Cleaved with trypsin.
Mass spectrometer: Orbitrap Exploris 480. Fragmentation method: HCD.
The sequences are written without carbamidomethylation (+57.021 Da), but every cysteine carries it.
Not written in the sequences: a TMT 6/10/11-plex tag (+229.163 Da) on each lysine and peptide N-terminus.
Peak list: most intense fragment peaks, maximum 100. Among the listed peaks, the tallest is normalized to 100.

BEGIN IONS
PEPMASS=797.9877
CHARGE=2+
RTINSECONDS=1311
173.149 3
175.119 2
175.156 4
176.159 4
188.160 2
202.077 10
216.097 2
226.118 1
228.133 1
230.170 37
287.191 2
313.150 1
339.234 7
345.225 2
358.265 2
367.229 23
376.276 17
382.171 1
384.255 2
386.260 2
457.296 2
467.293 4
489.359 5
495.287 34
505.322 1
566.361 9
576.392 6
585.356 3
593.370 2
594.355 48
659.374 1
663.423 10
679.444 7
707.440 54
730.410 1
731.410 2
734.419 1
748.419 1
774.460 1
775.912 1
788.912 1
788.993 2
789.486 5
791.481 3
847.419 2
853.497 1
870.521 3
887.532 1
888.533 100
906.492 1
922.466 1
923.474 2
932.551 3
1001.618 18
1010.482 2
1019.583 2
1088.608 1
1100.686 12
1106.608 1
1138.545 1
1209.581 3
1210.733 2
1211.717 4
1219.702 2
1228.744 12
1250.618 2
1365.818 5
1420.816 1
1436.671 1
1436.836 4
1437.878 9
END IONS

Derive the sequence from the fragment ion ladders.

Neutral precursor mass: 1593.961 Da, from m/z 797.9877 at charge 2+.

Start at 19.018 (water plus a proton) and follow the y series from the C-terminus:
y1 376.276: +357.258 = K(+229.16)
y2 489.359: +113.083 = L/I
y3 576.392: +87.033 = S
y4 663.423: +87.031 = S
y5 791.481: +128.058 = Q
y6 888.533: +97.052 = P
y7 1001.618: +113.085 = L/I
y8 1100.686: +99.068 = V
y9 1228.744: +128.058 = Q
What remains between the final y ion and the whole peptide (MH+)? 366.22 = H with the terminal +229.16

b ladder as read from the N-terminus, with a proton (1.007) as the base:
b1 367.229: +366.222 = H with the terminal +229.16
b2 495.287: +128.058 = Q
b3 594.355: +99.068 = V
b4 707.440: +113.085 = L/I
b6 932.551: +225.111 = a gap consistent with P + Q
b7 1019.583: +87.032 = S
b8 1106.608: +87.025 = S
b9 1219.702: +113.094 = L/I
The last b ion falls 357.26 short of MH+ minus water, which corresponds to K(+229.16)

HQVIPQSSLK, calculated mass 1593.961 Da, is the peptide that was matched. The steps do not tell L from I, so the letters chosen there are not shown by the ladders.

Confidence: 99%
Fragment assignments:
376.276	y1
489.359	y2
576.392	y3
663.423	y4
791.481	y5
888.533	y6
1001.618	y7
1100.686	y8
1228.744	y9
367.229	b1
495.287	b2
594.355	b3
707.440	b4
932.551	b6
1019.583	b7
1106.608	b8
1219.702	b9
358.265	y1-H2O
774.460	y5-NH3
870.521	y6-H2O
1210.733	y9-H2O
1211.717	y9-NH3
1088.608	b8-H2O
339.234	a1
467.293	a2
566.361	a3
679.444	a4
216.097	int QS
226.118	int PQ
228.133	int QV
313.150	int PQS
230.170	intact tag
Looks chimeric with: GVAQYGTASGELGR [z=2] - y1 175.119, y3 345.225, b2 386.260, b3 457.296, b4 585.356, b5 748.419, b7 906.492, y11 1138.545, y12 1209.581, b11 1250.618